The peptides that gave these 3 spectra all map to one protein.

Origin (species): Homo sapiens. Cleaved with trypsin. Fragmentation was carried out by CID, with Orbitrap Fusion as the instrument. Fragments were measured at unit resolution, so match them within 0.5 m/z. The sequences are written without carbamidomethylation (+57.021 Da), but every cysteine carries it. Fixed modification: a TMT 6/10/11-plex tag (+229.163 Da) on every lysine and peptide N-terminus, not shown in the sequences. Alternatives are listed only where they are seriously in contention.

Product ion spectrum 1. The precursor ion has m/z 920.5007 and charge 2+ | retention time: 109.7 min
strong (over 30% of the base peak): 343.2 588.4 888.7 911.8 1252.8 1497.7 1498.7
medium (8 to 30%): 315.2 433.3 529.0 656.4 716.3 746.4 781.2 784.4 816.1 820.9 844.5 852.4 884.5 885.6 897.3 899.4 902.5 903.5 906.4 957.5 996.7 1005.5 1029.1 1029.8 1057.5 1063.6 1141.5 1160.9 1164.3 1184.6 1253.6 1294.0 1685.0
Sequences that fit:
#1 LPSEQVLQQPMNAR (confidence 99%)
Interpreted peaks: 315.2 a1 | 343.2 b1 | 529.0 y9^2+ | 588.4 y5 | 656.4 b4 | 716.3 y6 | 784.4 b5 | 844.5 y7 | 911.8 precursor-H2O^2+ | 957.5 y8 | 996.7 b7 | 1184.6 y10 | 1252.8 b9 | 1253.6 b9 M+1 | 1497.7 y13

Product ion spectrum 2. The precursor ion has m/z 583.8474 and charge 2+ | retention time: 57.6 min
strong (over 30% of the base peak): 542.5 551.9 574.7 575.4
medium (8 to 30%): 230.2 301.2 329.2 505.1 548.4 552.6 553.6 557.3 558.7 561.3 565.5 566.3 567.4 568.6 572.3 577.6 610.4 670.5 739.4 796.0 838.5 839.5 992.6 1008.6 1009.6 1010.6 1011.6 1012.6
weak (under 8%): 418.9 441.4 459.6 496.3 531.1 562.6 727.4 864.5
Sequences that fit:
#1 VVEIGHQR (confidence 99%)
Interpreted peaks: 301.2 a1 | 329.2 b1 | 557.3 b3 | 574.7 precursor-H2O^2+ | 610.4 y5 | 670.5 b4 | 727.4 b5 | 739.4 y6 | 838.5 y7 | 839.5 y7 M+1 | 864.5 b6 | 992.6 b7

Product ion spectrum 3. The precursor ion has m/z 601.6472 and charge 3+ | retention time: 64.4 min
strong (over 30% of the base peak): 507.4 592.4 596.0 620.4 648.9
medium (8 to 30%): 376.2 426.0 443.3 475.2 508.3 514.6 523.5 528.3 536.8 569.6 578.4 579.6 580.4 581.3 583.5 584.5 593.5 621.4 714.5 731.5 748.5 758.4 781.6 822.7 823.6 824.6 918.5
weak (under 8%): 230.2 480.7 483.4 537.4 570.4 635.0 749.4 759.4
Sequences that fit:
#1 SSAPGECHQIMK (confidence 99%)
Interpreted peaks: 376.2 y1 | 443.3 y5^2+ | 475.2 b3 | 507.4 y2 | 508.3 y2 M+1 | 523.5 y6^2+ | 528.3 b8^2+ | 583.5 b9-H2O^2+ | 592.4 b9^2+ | 596.0 precursor-H2O^3+ | 620.4 y3 | 621.4 y3 M+1 | 648.9 b10^2+ | 714.5 b11^2+ | 731.5 y4-NH3 | 748.5 y4 | 749.4 y4 M+1 | 758.4 b6 | 759.4 b6 M+1 | 918.5 b7

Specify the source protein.
Microtubule-actin cross-linking factor 1, isoforms 1/2/3/4/5 (MACF1, Q9UPN3).